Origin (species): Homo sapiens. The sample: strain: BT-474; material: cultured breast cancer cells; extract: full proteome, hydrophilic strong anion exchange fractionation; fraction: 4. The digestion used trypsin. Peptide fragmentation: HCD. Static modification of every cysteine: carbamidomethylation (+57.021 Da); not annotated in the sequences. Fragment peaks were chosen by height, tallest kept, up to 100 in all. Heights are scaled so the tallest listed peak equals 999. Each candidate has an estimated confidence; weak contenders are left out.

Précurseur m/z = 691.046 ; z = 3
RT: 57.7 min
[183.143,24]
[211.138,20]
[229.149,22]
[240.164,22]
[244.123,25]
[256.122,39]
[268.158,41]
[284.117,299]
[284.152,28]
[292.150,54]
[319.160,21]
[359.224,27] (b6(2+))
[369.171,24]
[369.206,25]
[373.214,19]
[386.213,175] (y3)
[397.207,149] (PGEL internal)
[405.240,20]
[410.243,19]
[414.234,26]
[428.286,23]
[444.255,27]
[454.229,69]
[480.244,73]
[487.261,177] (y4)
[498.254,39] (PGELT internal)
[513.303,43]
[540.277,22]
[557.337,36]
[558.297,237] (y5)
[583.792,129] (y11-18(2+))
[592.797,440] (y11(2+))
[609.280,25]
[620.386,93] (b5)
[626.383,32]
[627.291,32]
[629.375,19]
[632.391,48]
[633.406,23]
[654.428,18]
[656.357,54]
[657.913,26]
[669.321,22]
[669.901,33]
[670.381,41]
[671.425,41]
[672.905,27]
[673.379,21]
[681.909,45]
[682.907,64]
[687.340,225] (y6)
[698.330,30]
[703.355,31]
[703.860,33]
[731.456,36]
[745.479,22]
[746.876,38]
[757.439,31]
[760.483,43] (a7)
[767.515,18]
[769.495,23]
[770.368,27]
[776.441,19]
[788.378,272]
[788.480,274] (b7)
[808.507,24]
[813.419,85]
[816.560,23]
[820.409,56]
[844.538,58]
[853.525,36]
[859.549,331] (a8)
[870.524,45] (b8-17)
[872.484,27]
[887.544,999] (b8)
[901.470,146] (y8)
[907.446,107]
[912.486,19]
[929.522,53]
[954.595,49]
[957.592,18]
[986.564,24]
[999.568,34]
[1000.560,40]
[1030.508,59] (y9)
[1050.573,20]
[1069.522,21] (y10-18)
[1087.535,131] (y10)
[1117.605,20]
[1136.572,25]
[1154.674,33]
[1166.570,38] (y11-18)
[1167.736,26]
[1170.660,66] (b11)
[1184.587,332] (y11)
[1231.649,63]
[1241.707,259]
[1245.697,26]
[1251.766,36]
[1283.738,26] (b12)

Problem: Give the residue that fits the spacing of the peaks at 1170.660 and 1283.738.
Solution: The peaks are 113.078 apart, matching leucine or isoleucine (L/I) with residue mass 113.084.

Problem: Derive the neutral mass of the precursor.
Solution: 2070.116 Da, obtained as 3 × (m/z − 1.00728).

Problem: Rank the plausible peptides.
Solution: (+43.01)-LPRPLPAVPGELTEATPNR, almost certain

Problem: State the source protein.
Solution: Alpha-N-acetylglucosaminidase (NAGLU, P54802), residues 110 to 128.

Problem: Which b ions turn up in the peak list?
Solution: b5, b6, b7, b8, b11 and b12.

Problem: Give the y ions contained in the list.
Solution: y3, y4, y5, y6, y8, y9, y10 and y11.